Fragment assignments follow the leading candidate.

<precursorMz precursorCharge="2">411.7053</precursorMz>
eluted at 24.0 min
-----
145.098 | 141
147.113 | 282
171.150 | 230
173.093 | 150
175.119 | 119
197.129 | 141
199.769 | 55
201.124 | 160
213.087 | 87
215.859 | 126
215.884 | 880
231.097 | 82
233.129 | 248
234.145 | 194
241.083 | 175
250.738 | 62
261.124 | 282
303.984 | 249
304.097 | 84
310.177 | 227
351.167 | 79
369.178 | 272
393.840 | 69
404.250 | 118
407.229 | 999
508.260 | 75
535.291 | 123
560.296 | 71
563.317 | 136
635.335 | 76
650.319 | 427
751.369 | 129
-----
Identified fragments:
y1 +K: 147.113
y2 +S: 234.145
y4 +GL: 404.250
y5 +M: 535.291
y6 +D: 650.319
y7 +T: 751.369
b2 +AT: 173.093
a2: 145.098
int. DMG: 304.097
Ranked matches:
- ATDMGLSK	confident, 99%
Chemical formula: C33H59N9O13S | Share of listed intensity explained: 25% | From protein: Proton-coupled zinc antiporter SLC30A9, mitochondrial (slc30a9, Q5PQZ3) | Residues: 485-492 | Organism: Danio rerio | Observed mass: 821.396 Da | Residues whose order the peaks leave open: G5-L6

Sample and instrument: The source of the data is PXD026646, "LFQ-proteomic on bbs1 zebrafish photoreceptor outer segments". Derived from Danio rerio. Recorded for this sample: material: photoreceptor outer segments (retina); genotype: bbs1 knockout; time: adult, 5 months; extract: sucrose gradient enriched outer segments. Digestion protease: trypsin. Fragmentation by HCD; spectra measured on Q Exactive HF.